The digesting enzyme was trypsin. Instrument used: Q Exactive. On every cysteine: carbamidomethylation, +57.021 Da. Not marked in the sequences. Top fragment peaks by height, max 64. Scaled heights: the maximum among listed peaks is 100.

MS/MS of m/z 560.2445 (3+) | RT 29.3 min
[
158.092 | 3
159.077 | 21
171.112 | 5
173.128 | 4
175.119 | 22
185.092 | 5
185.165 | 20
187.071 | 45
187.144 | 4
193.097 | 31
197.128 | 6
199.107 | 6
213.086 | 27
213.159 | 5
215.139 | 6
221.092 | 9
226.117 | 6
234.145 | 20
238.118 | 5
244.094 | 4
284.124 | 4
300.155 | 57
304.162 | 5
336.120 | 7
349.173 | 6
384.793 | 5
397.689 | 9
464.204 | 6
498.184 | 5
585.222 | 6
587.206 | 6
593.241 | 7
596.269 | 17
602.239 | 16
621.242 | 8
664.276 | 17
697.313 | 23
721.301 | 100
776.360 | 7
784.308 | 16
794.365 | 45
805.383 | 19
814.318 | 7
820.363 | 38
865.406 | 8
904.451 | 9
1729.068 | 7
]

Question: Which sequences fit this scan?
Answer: DKDENPDAPTYEER [high, 99%]

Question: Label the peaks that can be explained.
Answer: 794.37 (y6) | 697.31 (y5) | 175.12 (y1) | 596.27 (y4) | 602.24 (b5) | 397.69 (y6²⁺) | 865.41 (y7) | 814.32 (b7) | 776.36 (y6-H2O) | 226.12 (b2-H2O) | 585.22 (b5-NH3) | 304.16 (y2) | 284.12 (int PDA) | 158.09 (y1-NH3)